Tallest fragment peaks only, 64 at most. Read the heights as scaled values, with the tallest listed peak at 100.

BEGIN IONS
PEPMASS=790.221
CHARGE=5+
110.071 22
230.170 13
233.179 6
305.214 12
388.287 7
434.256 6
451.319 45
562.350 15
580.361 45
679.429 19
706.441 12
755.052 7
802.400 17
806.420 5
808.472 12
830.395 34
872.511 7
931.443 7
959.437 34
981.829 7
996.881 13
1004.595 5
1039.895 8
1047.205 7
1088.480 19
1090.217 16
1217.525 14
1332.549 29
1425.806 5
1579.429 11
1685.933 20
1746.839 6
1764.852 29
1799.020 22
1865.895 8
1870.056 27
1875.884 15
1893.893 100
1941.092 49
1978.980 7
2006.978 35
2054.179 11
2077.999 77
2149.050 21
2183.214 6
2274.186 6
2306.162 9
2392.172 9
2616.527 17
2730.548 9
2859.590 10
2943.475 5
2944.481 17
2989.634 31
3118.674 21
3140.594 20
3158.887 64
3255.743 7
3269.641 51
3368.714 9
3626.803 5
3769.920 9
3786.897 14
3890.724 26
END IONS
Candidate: (+304.21)-ESGDHEEEDK(+304.21)EIAALEGERPLPVEVEK(+304.21), 0.99
Matched intensity: 71% | Cleavages seen: 17 of 26 | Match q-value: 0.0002 | Protein: Hepatoma-derived growth factor (Hdgf, P51859) | Position in protein: 171-197 | Protein's organism: Mus musculus | Measured neutral mass: 3946.069 Da | Order taken from the database: S2-H5, E16-L21, P22-V23
Fragment matches: b11 1893.893; b13 2077.999; y15 1941.092; y2 580.361; y1 451.319; b12 2006.978; b5 830.395; b6 959.437; b10 1764.852; b9 1332.549; y14 1870.056; y13 1799.020; Imm-H 110.071; b14 2149.050; y12 1685.933; b7 1088.480; y3 679.429; b21 13C 2944.481; a5 802.400; b24+++ 1090.217; b11-H2O 1875.884; y2-H2O 562.350; b8 1217.525; y21+++ 996.881; y4 808.472; whole tag 305.214; y16 2054.179; y20 2859.590; y19 2730.548; y22+++ 1039.895; a11 1865.895; b23+++ 1047.205; y18+++ 872.511; a6 931.443; a12 1978.980; b21+++ 981.829; b1 434.256; y17 2183.214; b10-H2O 1746.839; y6 1004.595; b21 2943.475; int. EEDK(+304.21) 806.420

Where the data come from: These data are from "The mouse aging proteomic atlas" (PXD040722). Organism(s): Mus musculus. Sample details: strain: C57BL/6J; genotype: wild type; mixed in run: ages 6, 15, 24 and 30 months. Enzyme: trypsin. Measured on Orbitrap Fusion Lumos.